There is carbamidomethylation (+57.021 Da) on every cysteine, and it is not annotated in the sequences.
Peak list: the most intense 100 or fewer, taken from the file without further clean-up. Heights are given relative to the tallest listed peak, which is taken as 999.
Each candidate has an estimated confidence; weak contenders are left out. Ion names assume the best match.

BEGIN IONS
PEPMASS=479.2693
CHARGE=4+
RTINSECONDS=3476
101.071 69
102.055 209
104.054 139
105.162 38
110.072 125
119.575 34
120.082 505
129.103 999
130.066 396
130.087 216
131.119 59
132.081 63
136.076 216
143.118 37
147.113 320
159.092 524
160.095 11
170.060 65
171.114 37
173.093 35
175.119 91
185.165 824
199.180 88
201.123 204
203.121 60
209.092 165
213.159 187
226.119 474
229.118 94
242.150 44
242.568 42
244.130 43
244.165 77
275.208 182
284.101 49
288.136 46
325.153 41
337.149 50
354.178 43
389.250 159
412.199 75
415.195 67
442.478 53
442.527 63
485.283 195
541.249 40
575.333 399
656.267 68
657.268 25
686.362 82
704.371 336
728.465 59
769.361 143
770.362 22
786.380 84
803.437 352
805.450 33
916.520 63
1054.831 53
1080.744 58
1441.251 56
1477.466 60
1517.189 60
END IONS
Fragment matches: y1 at 147.113, y2 at 275.208, y3 at 389.250, y4 at 575.333, y5 at 704.371, y6 at 803.437, y7 at 916.520, b2 at 213.159, y1-H2O at 129.103, y1-NH3 at 130.087, y5-H2O at 686.362, a2 at 185.165, WDL internal at 415.195, immonium Q at 101.071, immonium E at 102.055, immonium W at 159.092, immonium W isotope at 160.095
Sequences that fit:
  VLQDKWDLLVEWNKK - 99%
Molecular formula: C90H140N22O24 | Mass error: +3.7 ppm | Measured neutral mass: 1913.048 Da | Residues whose order the peaks leave open: V1-L2, Q3-L8

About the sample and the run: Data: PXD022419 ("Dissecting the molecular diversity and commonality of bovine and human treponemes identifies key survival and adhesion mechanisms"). Conditions of this sample: material: cell pellet. The protease used was trypsin. MS instrument: Q Exactive.